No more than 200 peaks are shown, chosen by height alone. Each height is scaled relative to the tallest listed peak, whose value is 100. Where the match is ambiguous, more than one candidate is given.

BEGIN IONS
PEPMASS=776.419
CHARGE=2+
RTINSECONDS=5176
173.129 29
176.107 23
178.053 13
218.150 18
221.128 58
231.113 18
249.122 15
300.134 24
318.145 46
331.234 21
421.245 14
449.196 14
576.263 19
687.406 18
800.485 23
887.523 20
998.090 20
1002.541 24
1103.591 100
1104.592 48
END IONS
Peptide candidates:
1. FTSITDSLEQVLAK: firm, 99%
Modifications: none
Intensity explained: 72%
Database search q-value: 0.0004
Protein: Nebulin (Neb, A0A571BF58)
Organism: Mus musculus
Observed mass: 1550.823 Da
Stretches of unproven order: F1-T2, S3-I4, E9-V11, A13-K14
Labelled peaks: y2 (218.150); y3 (331.234); y6 (687.406); y7 (800.485); y8 (887.523); y9 (1002.541); y10 (1103.591); b2 (249.122); b2-18 (231.113); b3-18 (318.145); a2 (221.128); y10+i (1104.592)

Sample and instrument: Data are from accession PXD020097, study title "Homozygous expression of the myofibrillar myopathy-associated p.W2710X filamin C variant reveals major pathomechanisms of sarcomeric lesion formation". Organism: Mus musculus. Recorded for this sample: material: soleus muscle fiber sarcoplasm, laser-microdissected; extract: tryptic digest. Protein digestion was performed with trypsin. The data come from Q Exactive.